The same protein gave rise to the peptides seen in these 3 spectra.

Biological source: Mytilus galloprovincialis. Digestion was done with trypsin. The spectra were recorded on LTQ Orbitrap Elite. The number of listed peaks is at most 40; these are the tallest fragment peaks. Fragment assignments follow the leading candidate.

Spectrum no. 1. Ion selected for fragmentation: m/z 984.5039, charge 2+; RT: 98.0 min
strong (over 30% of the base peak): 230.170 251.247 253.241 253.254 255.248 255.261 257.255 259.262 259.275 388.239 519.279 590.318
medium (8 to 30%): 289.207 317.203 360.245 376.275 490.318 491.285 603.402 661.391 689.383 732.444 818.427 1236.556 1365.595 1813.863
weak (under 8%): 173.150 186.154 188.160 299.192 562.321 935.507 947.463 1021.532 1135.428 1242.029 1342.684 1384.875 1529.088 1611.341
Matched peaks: 230.17 [whole tag] | 519.28 [b3] | 590.32 [b4] | 388.24 [b2] | 689.38 [b5] | 490.32 [y2] | 317.20 [b1] | 491.29 [a3] | 376.28 [y1] | 360.25 [a2] | 732.44 [y4] | 1365.60 [b11] | 818.43 [b6] | 1236.56 [b10] | 289.21 [a1] | 661.39 [a5] | 603.40 [y3] | 947.46 [b7] | 562.32 [a4] | 1021.53 [y7]
Assignment: (tmt)-SAMAVEESSDEINK(tmt) (99%)

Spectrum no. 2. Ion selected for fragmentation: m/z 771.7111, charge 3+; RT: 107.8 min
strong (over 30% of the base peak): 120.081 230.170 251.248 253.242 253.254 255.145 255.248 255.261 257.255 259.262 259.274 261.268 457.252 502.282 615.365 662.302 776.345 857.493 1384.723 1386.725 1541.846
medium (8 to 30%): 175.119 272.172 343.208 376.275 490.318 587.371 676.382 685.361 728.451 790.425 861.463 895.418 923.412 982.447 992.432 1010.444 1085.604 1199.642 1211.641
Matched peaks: 230.17 [whole tag] | 776.35 [b5] | 662.30 [b4] | 120.08 [imm(F)] | 992.43 [b7-H2O] | 1010.44 [b7] | 676.38 [y4] | 490.32 [y2] | 376.28 [y1] | 790.43 [y5] | 861.46 [y6] | 895.42 [a6] | 923.41 [b6] | 982.45 [a7]
Assignment: (tmt)-MEGDNFSLSGNAANGENK(tmt) (99%)

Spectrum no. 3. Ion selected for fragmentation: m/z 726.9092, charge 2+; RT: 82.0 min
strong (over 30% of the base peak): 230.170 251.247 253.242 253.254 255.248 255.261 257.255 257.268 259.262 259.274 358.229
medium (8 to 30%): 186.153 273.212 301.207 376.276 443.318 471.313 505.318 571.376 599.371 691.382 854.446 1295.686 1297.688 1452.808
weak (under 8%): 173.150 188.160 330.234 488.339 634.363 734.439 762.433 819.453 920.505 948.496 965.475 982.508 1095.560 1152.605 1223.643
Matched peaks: 230.17 [whole tag] | 358.23 [b2] | 599.37 [b4] | 443.32 [a3] | 471.31 [b3] | 854.45 [y5] | 301.21 [b1] | 273.21 [a1] | 376.28 [y1] | 691.38 [y4] | 1452.81 [precursor] | 505.32 [y2] | 571.38 [a4] | 762.43 [b5] | 948.50 [b7] | 734.44 [a5] | 920.51 [a7] | 819.45 [b6] | 1152.61 [y8] | 965.48 [y6-NH3] | 634.36 [y3] | 330.23 [a2] | 982.51 [y6]
Assignment: (tmt)-AGLQYGEEK(tmt) (99%)

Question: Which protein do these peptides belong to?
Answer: VWFD domain-containing protein (MGAL_10B092382A, A0A8B6HNF8).